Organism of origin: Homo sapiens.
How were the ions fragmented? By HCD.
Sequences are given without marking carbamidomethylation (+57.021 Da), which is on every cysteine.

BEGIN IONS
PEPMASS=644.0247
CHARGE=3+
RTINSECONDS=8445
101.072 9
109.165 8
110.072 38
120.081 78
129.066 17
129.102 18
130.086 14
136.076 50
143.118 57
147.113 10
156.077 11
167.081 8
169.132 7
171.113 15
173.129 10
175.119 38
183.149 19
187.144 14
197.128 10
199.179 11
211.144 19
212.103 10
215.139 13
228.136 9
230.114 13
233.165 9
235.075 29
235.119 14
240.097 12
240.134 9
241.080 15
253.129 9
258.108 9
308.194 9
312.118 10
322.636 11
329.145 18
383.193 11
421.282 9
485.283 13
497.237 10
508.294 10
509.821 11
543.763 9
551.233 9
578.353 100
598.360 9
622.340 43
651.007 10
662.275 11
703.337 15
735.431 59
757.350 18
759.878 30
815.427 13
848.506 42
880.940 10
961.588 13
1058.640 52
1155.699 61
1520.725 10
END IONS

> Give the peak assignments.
{"156.077": "y1", "253.129": "y2", "508.294": "y4", "622.340": "y5", "735.431": "y6", "848.506": "y7", "961.588": "y8", "1058.640": "y9", "1155.699": "y10", "578.353": "y10++", "258.108": "b2", "329.145": "b3", "662.275": "b6", "235.119": "y2-H2O", "240.097": "b2-H2O", "241.080": "b2-NH3", "312.118": "b3-NH3", "497.237": "b5-H2O", "757.350": "b7-H2O", "101.072": "a1", "230.114": "a2", "143.118": "int(AV-CO)", "171.113": "int(AV)", "183.149": "int(IP-CO)", "211.144": "int(IP)", "228.136": "int(LN)", "235.075": "int(SM(ox))", "308.194": "int(IPP)", "421.282": "int(IPPL)", "110.072": "Imm-H"}

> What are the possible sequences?
QEAVSM(ox)IPPLLLNVRPH (prob. 99%)